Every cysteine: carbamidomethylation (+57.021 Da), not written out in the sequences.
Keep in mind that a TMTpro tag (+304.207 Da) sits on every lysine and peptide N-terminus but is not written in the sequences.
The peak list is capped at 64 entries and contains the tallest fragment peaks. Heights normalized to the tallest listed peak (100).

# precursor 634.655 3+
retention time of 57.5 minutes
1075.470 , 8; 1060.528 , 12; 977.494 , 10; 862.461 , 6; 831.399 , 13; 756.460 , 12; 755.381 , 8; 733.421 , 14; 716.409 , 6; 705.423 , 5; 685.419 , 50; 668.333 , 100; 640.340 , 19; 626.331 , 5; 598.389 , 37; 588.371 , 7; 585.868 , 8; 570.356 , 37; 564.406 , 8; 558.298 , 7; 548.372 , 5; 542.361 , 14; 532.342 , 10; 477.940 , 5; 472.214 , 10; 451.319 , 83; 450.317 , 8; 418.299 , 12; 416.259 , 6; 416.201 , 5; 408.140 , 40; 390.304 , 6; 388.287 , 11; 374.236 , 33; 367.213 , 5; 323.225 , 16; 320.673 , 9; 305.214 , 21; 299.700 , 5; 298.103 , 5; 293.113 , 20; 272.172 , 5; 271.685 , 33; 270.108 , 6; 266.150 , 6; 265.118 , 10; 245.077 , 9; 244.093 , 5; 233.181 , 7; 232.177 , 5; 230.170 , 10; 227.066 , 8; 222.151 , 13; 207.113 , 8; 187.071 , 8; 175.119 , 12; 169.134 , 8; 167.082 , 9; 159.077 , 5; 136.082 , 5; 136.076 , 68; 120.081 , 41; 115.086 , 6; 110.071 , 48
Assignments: y1 +K 451.319, y2 +F 598.389, y2(2+) 299.700, y3 +S 685.419, y4 +A 756.460, b1 +S[Phospho] 472.214, b3 +PV 668.333, b4 +Y 831.399, b6 +ED 1075.470, b3-H3PO4 570.356, b4-H3PO4 733.421, b5-H3PO4 862.461, b6-H3PO4 977.494, a3 640.340, AS internal 159.077, DA internal 187.071, ED-H2O internal 227.066, ED internal 245.077, YE-CO internal 265.118, YE internal 293.113, YED internal 408.140, Imm-F 120.081, Imm-Y 136.076, whole tag 305.214
Peptide matches: {"S[Phospho]PVYEDAASFK": "confident"}
Elemental formula: C71[13C]14H131N14[15N]4O28P
Intensity explained: 61%
Cleavages seen: 8 of 10
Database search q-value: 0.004
Species: Homo sapiens
Stretches of unproven order: P2-V3, E5-D6

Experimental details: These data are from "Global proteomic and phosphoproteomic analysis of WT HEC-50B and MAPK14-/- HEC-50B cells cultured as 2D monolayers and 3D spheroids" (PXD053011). Sample from Homo sapiens. Conditions of this sample: strain: HEC-50B; material: cells; time: 12 days culture; extract: phosphopeptides (Fe-NTA enrichment); mixed conditions: wild type and MAPK14 knockout, 2D monolayer and 3D spheroid; fraction: 1. For digestion, trypsin was used. Instrument = Orbitrap Exploris 480; fragmentation = HCD.